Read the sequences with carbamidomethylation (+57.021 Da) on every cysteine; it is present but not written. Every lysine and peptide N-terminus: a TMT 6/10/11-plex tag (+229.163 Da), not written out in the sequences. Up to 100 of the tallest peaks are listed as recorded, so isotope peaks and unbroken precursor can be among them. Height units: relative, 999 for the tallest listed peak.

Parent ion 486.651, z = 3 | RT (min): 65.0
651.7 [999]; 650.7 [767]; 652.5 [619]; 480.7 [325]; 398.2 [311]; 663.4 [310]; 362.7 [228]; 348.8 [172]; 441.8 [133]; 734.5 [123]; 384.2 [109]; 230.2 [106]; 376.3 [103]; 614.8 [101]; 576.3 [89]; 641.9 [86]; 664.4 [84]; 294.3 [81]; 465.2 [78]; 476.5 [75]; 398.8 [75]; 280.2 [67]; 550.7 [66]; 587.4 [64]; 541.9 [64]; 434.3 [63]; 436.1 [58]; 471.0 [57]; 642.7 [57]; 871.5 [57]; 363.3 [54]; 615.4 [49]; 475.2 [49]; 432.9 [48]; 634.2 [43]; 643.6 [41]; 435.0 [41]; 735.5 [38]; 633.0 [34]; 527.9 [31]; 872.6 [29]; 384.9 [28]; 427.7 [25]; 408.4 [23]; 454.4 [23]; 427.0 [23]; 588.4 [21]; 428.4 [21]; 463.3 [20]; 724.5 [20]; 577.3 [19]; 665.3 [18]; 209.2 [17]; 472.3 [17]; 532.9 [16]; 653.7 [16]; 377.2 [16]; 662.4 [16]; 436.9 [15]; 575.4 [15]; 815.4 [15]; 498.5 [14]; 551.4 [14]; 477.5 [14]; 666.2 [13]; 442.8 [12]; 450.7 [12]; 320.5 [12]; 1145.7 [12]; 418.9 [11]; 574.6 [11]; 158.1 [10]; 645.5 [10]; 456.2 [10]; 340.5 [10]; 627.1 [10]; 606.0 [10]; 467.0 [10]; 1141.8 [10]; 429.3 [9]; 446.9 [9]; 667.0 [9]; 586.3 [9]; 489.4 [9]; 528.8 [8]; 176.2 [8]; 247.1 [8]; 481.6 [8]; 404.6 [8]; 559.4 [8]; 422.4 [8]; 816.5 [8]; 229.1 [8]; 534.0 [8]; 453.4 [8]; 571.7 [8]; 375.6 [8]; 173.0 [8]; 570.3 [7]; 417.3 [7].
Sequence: KHASSLK
Reliability: 95%
PTMs: only the fixed ones
Calculated mass: 1456.9334 Da
Matched intensity: 32%
Bonds covered: 5 of 6
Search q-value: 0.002
Measured neutral mass: 1456.931 Da
Termini: one end was not made by the enzyme
Stretches of unproven order: S5-L6
Fragment matches: 376.3 = y_1 | 576.3 = y_3 | 663.4 = y_4 | 734.5 = y_5 | 871.5 = y_6 | 587.4 = b_1 | 294.3 = b_1^2 | 362.7 = b_2^2 | 398.2 = b_3^2 | 441.8 = b_4^2 | 541.9 = b_6^2 | 432.9 = b_4-18^2 | 480.7 = precursor-18^3 | 377.2 = y_1+i | 577.3 = y_3+i | 588.4 = b_1+i | 664.4 = y_4+i | 735.5 = y_5+i | 872.6 = y_6+i

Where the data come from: organism=Rattus norvegicus. Sample details: strain: Han Wistar (RjHan:WI); time: 12 weeks on diet; diet: CDAA and CSAA animals mixed in one TMT plex. Enzyme: trypsin. Fragmentation: CID; instrument: Orbitrap Fusion Lumos. Low-resolution MS/MS; allow 0.5 m/z on fragment masses.